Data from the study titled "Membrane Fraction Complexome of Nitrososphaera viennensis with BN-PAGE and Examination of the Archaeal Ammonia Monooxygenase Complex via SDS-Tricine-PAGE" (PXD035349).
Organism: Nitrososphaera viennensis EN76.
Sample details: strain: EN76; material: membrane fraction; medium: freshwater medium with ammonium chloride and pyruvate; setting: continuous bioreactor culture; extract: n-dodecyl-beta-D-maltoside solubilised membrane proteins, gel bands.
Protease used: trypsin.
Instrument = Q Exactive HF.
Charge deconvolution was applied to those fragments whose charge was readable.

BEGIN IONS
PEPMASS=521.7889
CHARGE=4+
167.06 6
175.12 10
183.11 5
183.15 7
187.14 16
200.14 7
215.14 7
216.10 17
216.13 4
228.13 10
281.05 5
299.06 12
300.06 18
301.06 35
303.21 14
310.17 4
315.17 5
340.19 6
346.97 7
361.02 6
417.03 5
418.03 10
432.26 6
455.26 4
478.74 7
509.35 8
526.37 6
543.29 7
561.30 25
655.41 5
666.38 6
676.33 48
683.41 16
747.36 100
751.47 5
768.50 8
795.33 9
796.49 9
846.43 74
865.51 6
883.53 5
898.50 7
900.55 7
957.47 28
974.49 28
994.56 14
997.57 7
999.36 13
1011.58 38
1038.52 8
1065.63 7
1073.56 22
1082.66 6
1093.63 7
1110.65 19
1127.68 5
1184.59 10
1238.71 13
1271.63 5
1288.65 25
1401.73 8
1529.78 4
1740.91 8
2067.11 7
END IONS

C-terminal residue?
R (arginine).

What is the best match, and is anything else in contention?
{"KSKPIEISQVQVADEEKR": "99%"}

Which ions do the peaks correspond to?
y6 at 747.36, y7 at 846.43, y5 at 676.33, b9 at 1011.58, y8 at 974.49, y8-NH3 at 957.47, y11 at 1288.65, y4 at 561.30, y9 at 1073.56, b10 at 1110.65, internal SQ at 216.10, b6 at 683.41, b9-NH3 at 994.56, y2 at 303.21, b11 at 1238.71, internal QV at 228.13, y10-NH3 at 1184.59, y1 at 175.12, b7 at 796.49, a7 at 768.50, y12 at 1401.73, y15 at 1740.91, b10-NH3 at 1093.63, y4-H2O at 543.29, internal QV-CO at 200.14, y8-H2O++ at 478.74, internal PIE at 340.19, y3 at 432.26, a10 at 1082.66, b8-H2O at 865.51, b6-NH3 at 666.38, b8 at 883.53, internal SQV at 315.17, a6 at 655.41, y11-NH3 at 1271.63, internal QVQV at 455.26, b2 at 216.13

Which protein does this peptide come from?
succinate dehydrogenase (sdhA, A0A060HMQ1), residues 411 to 428.

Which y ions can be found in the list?
y1, y2, y3, y4, y5, y6, y7, y8, y9, y11, y12 and y15.